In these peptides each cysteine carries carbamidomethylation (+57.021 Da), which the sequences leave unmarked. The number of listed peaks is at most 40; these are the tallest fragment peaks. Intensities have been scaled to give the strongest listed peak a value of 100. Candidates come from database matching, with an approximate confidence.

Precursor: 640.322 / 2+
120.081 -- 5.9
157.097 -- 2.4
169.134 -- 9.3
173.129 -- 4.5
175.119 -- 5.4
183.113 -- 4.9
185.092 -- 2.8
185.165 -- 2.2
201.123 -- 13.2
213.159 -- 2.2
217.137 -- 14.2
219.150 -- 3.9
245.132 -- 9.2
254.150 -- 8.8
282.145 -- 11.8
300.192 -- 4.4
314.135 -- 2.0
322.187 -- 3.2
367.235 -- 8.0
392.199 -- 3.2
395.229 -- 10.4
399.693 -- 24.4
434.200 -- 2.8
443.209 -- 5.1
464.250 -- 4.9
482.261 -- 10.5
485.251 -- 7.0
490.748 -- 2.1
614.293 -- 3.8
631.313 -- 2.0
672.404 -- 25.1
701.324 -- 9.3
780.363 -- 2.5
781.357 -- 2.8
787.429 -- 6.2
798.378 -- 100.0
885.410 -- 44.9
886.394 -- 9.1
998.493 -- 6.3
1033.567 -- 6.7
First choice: (-17.03)-QAVLSPSEYFR (0.99)
Mods: cyclisation to pyroglutamate on the N-terminus
Calculated mass: 1278.6245 Da
Intensity explained: 79%
Neutral mass: 1278.629 Da
Explained peaks: 120.081 (F immonium) | 157.097 (SP-CO internal) | 173.129 (LS-CO internal) | 175.119 (y1) | 183.113 (LS-H2O internal) | 185.092 (SP internal) | 185.165 (VL-CO internal) | 201.123 (LS internal) | 213.159 (VL internal) | 254.150 (a3) | 282.145 (b3) | 300.192 (VLS internal) | 314.135 (PSE internal) | 322.187 (y2) | 367.235 (a4) | 395.229 (b4) | 399.693 (y6++) | 434.200 (y7-H2O++) | 443.209 (y7++) | 464.250 (b5-H2O) | 482.261 (b5) | 485.251 (y3) | 490.748 (y8-H2O++) | 614.293 (y4) | 631.313 (parent-H2O++) | 701.324 (y5) | 780.363 (y6-H2O) | 781.357 (y6-NH3) | 798.378 (y6) | 885.410 (y7) | 998.493 (y8)

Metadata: The sample analysed here came from Homo sapiens. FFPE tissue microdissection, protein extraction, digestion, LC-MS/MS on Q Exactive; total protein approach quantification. Recorded for this sample: material: colorectal tissue, microdissected cells (FFPE); clinical group: normal mucosa. Peptide fragmentation: HCD.